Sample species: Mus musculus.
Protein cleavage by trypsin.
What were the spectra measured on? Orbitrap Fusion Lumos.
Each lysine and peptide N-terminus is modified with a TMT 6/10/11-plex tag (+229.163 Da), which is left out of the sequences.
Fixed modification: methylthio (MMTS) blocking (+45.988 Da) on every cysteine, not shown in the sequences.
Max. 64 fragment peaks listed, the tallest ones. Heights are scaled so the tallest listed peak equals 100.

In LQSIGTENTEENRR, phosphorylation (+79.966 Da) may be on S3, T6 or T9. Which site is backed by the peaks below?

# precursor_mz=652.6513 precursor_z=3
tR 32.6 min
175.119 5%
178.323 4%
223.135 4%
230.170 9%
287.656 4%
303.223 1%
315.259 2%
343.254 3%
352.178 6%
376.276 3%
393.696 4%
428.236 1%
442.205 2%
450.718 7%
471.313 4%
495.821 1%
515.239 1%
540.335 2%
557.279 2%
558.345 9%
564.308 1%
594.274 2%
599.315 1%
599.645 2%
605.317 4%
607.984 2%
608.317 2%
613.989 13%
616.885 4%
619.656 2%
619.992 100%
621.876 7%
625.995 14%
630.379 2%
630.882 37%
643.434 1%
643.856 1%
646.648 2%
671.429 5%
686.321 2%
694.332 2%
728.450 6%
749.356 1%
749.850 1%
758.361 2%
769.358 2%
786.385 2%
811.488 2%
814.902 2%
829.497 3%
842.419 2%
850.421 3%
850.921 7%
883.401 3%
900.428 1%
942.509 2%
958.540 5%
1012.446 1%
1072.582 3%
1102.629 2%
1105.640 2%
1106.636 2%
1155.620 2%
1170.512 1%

The modification is placed on T9, which gives LQSIGTENT(+79.97)EENRR. A fit to b6 at 829.497, b7 at 958.540 and b8 at 1072.582 is obtained with T9 and not with T6. T9 fits b3 at 558.345, b4 at 671.429 and b5 at 728.450; the alternative, S3, fails to.

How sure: 0.99
Fragment annotation: 175.119 -> y1 | 223.135 -> y3 2+ | 287.656 -> y4 2+ | 352.178 -> y5 2+ | 343.254 -> b1 | 471.313 -> b2 | 558.345 -> b3 | 671.429 -> b4 | 728.450 -> b5 | 829.497 -> b6 | 958.540 -> b7 | 1072.582 -> b8 | 428.236 -> y3-NH3 | 557.279 -> y4-NH3 | 686.321 -> y5-NH3 | 786.385 -> y6-H3PO4 | 393.696 -> y6-H3PO4 2+ | 900.428 -> y7-H3PO4 | 450.718 -> y7-H3PO4 2+ | 515.239 -> y8-H3PO4 2+ | 594.274 -> y10-H3PO4 2+ | 694.332 -> y12-H3PO4 2+ | 758.361 -> y13-H3PO4 2+ | 540.335 -> b3-H2O | 811.488 -> b6-H2O | 1155.620 -> b9-H3PO4 | 315.259 -> a1 | 643.434 -> a4 | 619.992 -> precursor-H3PO4 3+ | 646.648 -> precursor-H2O 3+ | 230.170 -> whole tag